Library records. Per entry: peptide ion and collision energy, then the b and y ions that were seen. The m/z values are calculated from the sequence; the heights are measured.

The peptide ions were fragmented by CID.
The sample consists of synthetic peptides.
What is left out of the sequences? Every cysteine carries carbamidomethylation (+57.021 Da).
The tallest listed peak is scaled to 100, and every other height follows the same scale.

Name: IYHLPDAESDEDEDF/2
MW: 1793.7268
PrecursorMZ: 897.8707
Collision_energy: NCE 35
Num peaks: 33
277.1547 1 b2
281.1132 5 y2
410.1558 2 y3
414.2136 10 b3
470.2322 1 b8 2+
525.1827 4 y4
527.2977 15 b4
571.2617 1 b10 2+
624.3504 1 b5
635.7830 4 b11 2+
654.2253 5 y5
693.2964 12 b12 2+
739.3774 10 b6
757.8177 23 b13 2+
769.2523 6 y6
810.4145 13 b7
815.3312 100 b14 2+
841.3287 3 y14 2+
856.2843 18 y7
939.4570 39 b8
985.3269 5 y8
1026.4891 15 b9
1056.3640 7 y9
1141.5160 16 b10
1171.3910 1 y10
1268.4437 14 y11
1270.5586 27 b11
1381.5278 3 y12
1385.5856 13 b12
1514.6282 12 b13
1518.5867 2 y13
1629.6552 2 b14
1681.6500 1 y14

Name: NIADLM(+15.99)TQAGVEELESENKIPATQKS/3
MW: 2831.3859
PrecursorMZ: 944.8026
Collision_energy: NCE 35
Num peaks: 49
299.1714 1 b3
316.1741 1 y6 2+
362.2034 1 y3
414.1983 2 b4
436.7636 1 y8 2+
463.2511 1 y4
527.2824 3 b5
534.2882 1 y5
558.3064 1 y10 2+
601.8224 1 y11 2+
631.3409 9 y6
666.3437 2 y12 2+
674.3178 4 b6
722.8857 1 y13 2+
744.4250 2 y7
775.3655 3 b7
787.4070 1 y14 2+
851.9283 5 y15 2+
872.5200 2 y8
901.4625 7 y16 2+
903.4241 3 b8
929.9733 9 y17 2+
965.4918 13 y18 2+
974.4612 1 b9
986.5629 1 y9
1029.5211 11 y19 2+
1031.4827 1 b10
1044.9913 1 b19 2+
1080.0449 27 y20 2+
1101.5333 2 b20 2+
1115.6055 2 y10
1130.5510 1 b11
1150.0597 1 b21 2+
1153.5626 35 y21 2+
1185.5782 1 b22 2+
1202.6376 2 y11
1210.1047 22 y22 2+
1236.1022 2 b23 2+
1259.5936 2 b12
1267.6182 47 y23 2+
1303.1367 100 y24 2+
1331.6802 1 y12
1359.6787 1 y25 2+
1388.6362 1 b13
1444.7642 1 y13
1501.7203 1 b14
1630.7629 1 b15
1702.8494 1 y15
1960.8804 1 b18

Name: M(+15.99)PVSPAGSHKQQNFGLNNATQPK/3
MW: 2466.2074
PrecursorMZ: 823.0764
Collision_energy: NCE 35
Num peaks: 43
237.1396 1 y4 2+
244.1656 4 y2
245.0954 4 b2
272.6581 3 y5 2+
344.1638 15 b3
372.2242 4 y3
431.1959 10 b4
473.2718 9 y4
528.2487 1 b5
544.3090 10 y5
545.2880 2 y10 2+
599.2858 3 b6
602.3094 1 y11 2+
632.8088 19 b12 2+
656.3073 4 b7
658.3519 6 y6
666.3387 10 y12 2+
689.8303 14 b13 2+
730.3680 29 y13 2+
743.3392 14 b8
763.3644 13 b14 2+
772.3948 9 y7
791.8752 33 b15 2+
880.3982 3 b9
885.4789 10 y8
906.4610 1 y16 2+
942.5003 13 y9
970.4903 4 y18 2+
997.9787 2 b19 2+
1008.4931 5 b10
1019.0167 98 y19 2+
1048.5026 6 b20 2+
1062.5327 100 y20 2+
1089.5687 10 y10
1112.5319 25 b21 2+
1136.5518 2 b11
1161.0582 11 b22 2+
1203.6117 13 y11
1264.6102 5 b12
1331.6703 1 y12
1459.7288 4 y13
1587.8237 1 y14
1695.8271 2 b16

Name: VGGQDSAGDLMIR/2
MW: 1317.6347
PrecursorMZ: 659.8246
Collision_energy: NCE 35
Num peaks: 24
214.1186 1 b3
288.2030 8 y2
342.1772 1 b4
388.2102 1 y7 2+
419.2435 1 y3
457.2041 2 b5
489.2397 1 y9 2+
532.3276 2 y4
544.2361 35 b6
610.2904 2 y12 2+
615.2733 8 b7
647.3545 8 y5
672.2947 2 b8
704.3760 3 y6
775.4131 100 y7
787.3217 2 b9
862.4451 1 y8
900.4058 1 b10
977.4720 1 y9
1031.4463 8 b11
1105.5306 1 y10
1144.5303 10 b12
1162.5521 1 y11
1219.5736 1 y12

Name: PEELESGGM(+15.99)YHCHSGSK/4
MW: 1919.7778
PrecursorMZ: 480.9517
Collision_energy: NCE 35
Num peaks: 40
147.1128 1 y1
225.7675 1 y6 3+
227.1026 7 b2
234.1448 1 y2
258.1323 1 y5 2+
271.4538 1 y7 3+
291.1663 1 y3
338.1476 3 y6 2+
356.1452 10 b3
378.1983 3 y4
393.8272 7 y10 3+
406.6770 5 y7 2+
412.8344 22 y11 3+
469.2293 57 b4
488.2087 6 y8 2+
515.2029 3 b13 3+
515.2573 3 y5
522.5539 1 y14 3+
544.2136 2 b14 3+
561.7264 7 y9 2+
563.2207 1 b15 3+
590.2371 24 y10 2+
592.2314 6 b16 3+
598.2719 28 b5
608.5823 3 y16 3+
618.7479 52 y11 2+
623.7559 1 b11 2+
662.2639 100 y12 2+
675.2879 2 y6
685.3039 3 b6
703.7712 1 b12 2+
726.7852 3 y13 2+
742.3254 1 b7
783.3272 1 y14 2+
799.3469 1 b8
812.3468 1 y7
847.8485 1 y15 2+
887.8434 1 b16 2+
946.3823 1 b9
975.4101 1 y8

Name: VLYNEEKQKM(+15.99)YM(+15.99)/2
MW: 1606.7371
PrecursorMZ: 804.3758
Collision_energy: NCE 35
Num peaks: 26
329.1166 28 y2
376.2231 5 b3
438.7267 1 b7 2+
476.1520 22 y3
490.2660 5 b4
559.7465 2 y8 2+
566.8035 8 b9 2+
604.2469 26 y4
616.7679 25 y9 2+
619.3086 12 b5
640.3212 11 b10 2+
698.2996 100 y10 2+
721.8528 38 b11 2+
732.3055 29 y5
748.3512 16 b6
754.8416 29 y11 2+
860.4005 33 y6
876.4462 11 b7
989.4431 27 y7
1004.5048 30 b8
1118.4857 12 y8
1132.5997 56 b9
1232.5286 16 y9
1279.6351 14 b10
1395.5919 10 y10
1442.6985 4 b11

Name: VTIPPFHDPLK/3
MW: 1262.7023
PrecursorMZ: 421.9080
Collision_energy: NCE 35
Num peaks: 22
147.1128 1 y1
201.1234 12 b2
260.1969 1 y2
305.1714 1 y5 2+
314.2074 1 b3
357.2496 10 y3
396.7238 1 b7 2+
427.2320 1 y7 2+
454.2372 4 b8 2+
472.2766 1 y4
475.7584 67 y8 2+
502.7636 1 b9 2+
508.3130 1 b5
532.3004 100 y9 2+
559.3057 1 b10 2+
582.8242 26 y10 2+
609.3355 1 y5
655.3813 1 b6
756.4039 1 y6
853.4567 2 y7
950.5094 1 y8
1004.5200 1 b9